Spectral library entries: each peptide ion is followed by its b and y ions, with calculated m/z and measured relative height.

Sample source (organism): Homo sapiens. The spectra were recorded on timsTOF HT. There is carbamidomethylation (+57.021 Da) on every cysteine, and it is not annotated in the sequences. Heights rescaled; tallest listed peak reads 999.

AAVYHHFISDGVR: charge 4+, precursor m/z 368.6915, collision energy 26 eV
331.209 999 y3
446.236 290 y4
465.743 321 y8^2
533.268 204 y5
534.273 259 y9^2
542.272 333 b5
793.420 247 y7
930.479 450 y8

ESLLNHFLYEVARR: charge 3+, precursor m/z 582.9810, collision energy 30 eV
251.166 307 y4^2
330.166 348 b3
331.220 283 y2
397.219 198 y6^2
402.257 243 y3
527.296 651 y8^2
559.287 263 b9^2
595.825 433 y9^2
630.368 174 y5
652.847 999 y10^2
694.352 218 b6
709.389 287 y11^2
765.931 412 y12^2
786.912 230 b13^2
793.432 311 y6
809.447 595 y13^2
841.420 226 b7
906.516 226 y7
1053.584 162 y8
1246.610 158 b10

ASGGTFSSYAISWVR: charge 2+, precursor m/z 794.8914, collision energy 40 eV
274.187 504 y2
460.267 504 y3
521.235 392 b6
547.299 999 y4
608.267 392 b7
660.383 308 y5
731.420 719 y6
894.483 504 y7
929.400 308 b10
981.515 504 y8
1068.547 318 y9
1215.616 355 y10

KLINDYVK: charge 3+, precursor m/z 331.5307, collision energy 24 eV
246.181 899 y2
409.245 982 y3
469.313 483 b4
524.271 483 y4
584.340 999 b5